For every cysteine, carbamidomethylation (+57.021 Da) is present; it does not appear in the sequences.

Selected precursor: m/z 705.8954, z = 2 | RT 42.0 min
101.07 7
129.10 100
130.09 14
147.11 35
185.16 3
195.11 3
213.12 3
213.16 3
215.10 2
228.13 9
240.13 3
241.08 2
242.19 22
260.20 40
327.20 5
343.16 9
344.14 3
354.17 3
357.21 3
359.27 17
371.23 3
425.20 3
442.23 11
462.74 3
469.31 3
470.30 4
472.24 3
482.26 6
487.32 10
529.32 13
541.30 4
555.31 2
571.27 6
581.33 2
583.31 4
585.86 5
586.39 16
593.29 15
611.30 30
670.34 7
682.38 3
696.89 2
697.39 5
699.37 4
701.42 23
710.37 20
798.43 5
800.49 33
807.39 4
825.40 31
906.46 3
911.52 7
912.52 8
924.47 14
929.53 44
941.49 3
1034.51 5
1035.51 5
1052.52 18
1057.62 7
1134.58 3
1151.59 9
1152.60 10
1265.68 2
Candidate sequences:
1. (pyro)-EELKEVDVQVLK (75%)
Identified fragments:
101.07,immonium Q
129.10,y1-H2O
130.09,y1-NH3
147.11,y1
185.16,internal VL-CO
213.16,internal VL
215.10,internal VD
228.13,internal VQ
241.08,b2
242.19,y2-H2O
260.20,y2
327.20,internal VQV
343.16,internal DVQ
344.14,internal EVD
354.17,b3
357.21,internal KEV
359.27,y3
371.23,internal ELK
442.23,internal VDVQ
462.74,b8(2+)
469.31,y4-H2O
470.30,y4-NH3
472.24,internal KEVD
482.26,b4
487.32,y4
529.32,y9(2+)
583.31,a5
585.86,y10(2+)
586.39,y5
593.29,b5-H2O
611.30,b5
682.38,a6
696.89,precursor-H2O(2+)
701.42,y6
710.37,b6
800.49,y7
807.39,b7-H2O
825.40,b7
906.46,b8-H2O
911.52,y8-H2O
912.52,y8-H2O 13C
924.47,b8
929.53,y8
1034.51,b9-H2O
1035.51,b9-H2O 13C
1052.52,b9
1057.62,y9
1151.59,b10
1152.60,b10 13C

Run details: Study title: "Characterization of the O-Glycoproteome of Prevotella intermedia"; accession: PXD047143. Sample species: Prevotella intermedia ATCC 25611 = DSM 20706. Protease: trypsin. Instrument used: Orbitrap Fusion Lumos.